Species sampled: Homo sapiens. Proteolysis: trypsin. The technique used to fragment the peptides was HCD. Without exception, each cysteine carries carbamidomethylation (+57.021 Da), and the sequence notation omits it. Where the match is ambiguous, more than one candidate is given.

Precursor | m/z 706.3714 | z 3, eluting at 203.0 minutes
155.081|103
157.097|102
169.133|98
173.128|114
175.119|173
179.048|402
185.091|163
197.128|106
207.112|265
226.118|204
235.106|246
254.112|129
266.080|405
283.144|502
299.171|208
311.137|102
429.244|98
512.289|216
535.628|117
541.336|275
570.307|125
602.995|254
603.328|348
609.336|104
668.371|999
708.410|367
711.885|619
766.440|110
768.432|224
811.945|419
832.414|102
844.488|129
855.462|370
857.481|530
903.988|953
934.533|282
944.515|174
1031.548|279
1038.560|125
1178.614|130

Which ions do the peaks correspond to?
y1 +R (175.12), y9 (1038.56), y10^2+ +T (570.31), y12^2+ +PV (668.37), y13^2+ +S (711.89), y14^2+ +L (768.43), y15^2+ +S (811.95), y16^2+ +S (855.46), y17^2+ +P (903.99), y17^3+ (603.00), b2 +YF (311.14), y6-NH3 (708.41), a2 (283.14), internal PS-CO (157.10), internal PV-CO (169.13), internal PS (185.09), internal PV (197.13), y17^3+ 13C (603.33)

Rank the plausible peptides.
YFPSSLSPVTPSESLPRPR
Match confidence: high, 99%